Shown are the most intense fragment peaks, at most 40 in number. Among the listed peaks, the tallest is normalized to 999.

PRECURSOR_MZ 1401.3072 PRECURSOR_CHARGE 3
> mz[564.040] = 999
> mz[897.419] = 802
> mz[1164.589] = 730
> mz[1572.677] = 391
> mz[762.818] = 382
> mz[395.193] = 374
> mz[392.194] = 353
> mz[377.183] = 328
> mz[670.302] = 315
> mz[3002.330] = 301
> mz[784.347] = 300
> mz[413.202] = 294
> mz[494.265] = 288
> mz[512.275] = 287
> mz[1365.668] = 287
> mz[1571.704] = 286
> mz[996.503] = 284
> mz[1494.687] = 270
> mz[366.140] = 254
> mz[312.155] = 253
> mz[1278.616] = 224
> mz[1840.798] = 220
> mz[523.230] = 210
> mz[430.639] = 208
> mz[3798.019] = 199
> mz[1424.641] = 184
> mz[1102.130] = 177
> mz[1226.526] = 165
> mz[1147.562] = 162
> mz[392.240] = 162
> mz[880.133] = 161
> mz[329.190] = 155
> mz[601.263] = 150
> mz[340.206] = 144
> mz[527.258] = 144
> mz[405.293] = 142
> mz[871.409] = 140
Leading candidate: EISTVFPDEFIHLGGDEVDFNC(cam)WESNPAVLNFMMNK [highly likely, 90%]
PTMs: carbamidomethylation on C22; Calculated monoisotopic mass: 4200.8907 Da; Mass error: +2.1 ppm; Share of listed intensity explained: 49%; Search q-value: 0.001; Protein match: Uncharacterized protein (HEXB, A0AC11EW02); Protein positions: 322-357; Protein's organism: Ovis aries; Measured neutral mass: 4200.900 Da; Order not shown by the fragments: E1-I11, H12-N21, C22-W23, S25-N26, P27-A28, M34-K36
Explained peaks: 392.194 is y3; 523.230 is y4; 670.302 is y5; 784.347 is y6; 897.419 is y7; 996.503 is y8; 1164.589 is y10; 1365.668 is y12; 1494.687 is y13; 1840.798 is y15; 1278.616 is b11; 1147.562 is y10-NH3; 312.155 is b3-H2O; 413.202 is b4-H2O; 512.275 is b5-H2O; 871.409 is b8-H2O; 527.258 is internal-EFIH

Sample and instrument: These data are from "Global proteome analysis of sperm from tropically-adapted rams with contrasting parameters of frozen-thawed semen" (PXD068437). Biological source: Ovis aries. Conditions of this sample: strain: hair sheep. Digestion was done with trypsin. The data come from Q Exactive Plus.